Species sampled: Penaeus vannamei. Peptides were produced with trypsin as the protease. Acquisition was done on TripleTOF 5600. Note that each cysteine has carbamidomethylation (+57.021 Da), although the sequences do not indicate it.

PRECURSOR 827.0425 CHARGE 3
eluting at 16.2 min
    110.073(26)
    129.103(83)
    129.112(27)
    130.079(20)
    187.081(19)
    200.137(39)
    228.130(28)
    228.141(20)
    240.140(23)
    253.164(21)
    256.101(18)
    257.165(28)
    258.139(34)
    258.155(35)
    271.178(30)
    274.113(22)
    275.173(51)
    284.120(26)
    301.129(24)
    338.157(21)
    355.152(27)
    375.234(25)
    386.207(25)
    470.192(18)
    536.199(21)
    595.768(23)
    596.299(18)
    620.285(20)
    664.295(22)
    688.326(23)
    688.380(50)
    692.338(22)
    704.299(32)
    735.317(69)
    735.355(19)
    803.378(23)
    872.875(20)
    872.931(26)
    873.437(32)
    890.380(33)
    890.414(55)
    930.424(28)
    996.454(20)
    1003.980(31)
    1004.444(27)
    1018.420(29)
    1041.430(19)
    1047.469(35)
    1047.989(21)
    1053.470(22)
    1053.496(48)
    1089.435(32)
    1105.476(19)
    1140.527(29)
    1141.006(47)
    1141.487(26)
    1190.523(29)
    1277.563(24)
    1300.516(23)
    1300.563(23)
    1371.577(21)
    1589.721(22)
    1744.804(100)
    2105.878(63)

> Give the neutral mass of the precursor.
In daltons, 2478.106, from (m/z − 1.00728) × 3.

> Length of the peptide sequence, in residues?
24 amino acid residues.

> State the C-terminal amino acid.
K = lysine.

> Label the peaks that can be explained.
275.173 is y2+ +QK, 688.380 is y7+, 803.378 is y8+ +D, 890.414 is y9+ +S, 1053.496 is y10+ +Y, 1190.523 is y11+ +H, 595.768 is y11++, 1277.563 is y12+ +S, 1744.804 is y17+, 872.931 is y17++, 930.424 is y18++ +D, 1003.980 is y19++ +F, 1047.469 is y20++ +S, 1140.527 is y22++ +AD, 200.137 is b2+ +AK, 271.178 is b3+ +A, 386.207 is b4+ +D, 620.285 is b6+ +SF, 735.317 is b7+ +D, 1589.721 is b15+, 2105.878 is b21+, 1053.470 is b21++, 129.103 is y1-H2O+, 257.165 is y2-H2O+, 258.139 is y2-NH3+, 253.164 is b3-H2O+, 228.130 is internal-VQ, 284.120 is internal-DPA, 301.129 is internal-HY, 110.073 is imm(H), 873.437 is y17++ 13C, 1047.989 is y20++ 13C

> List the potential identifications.
AKADSFDPAADLSHYSDGGEAVQK
Match probability: 99%

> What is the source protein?
Hemocyanin subunit L1 (A0A059TEW9), residues 55 to 78 (other genes whose proteins hold it: 2).

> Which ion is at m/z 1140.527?
The peak at m/z 1140.527 is assigned to y22++, which represents the last 22 residues (ADSFDPAADLSHYSDGGEAVQK), charge 2+.

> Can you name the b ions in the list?
b2, b3, b4, b6, b7, b15 and b21.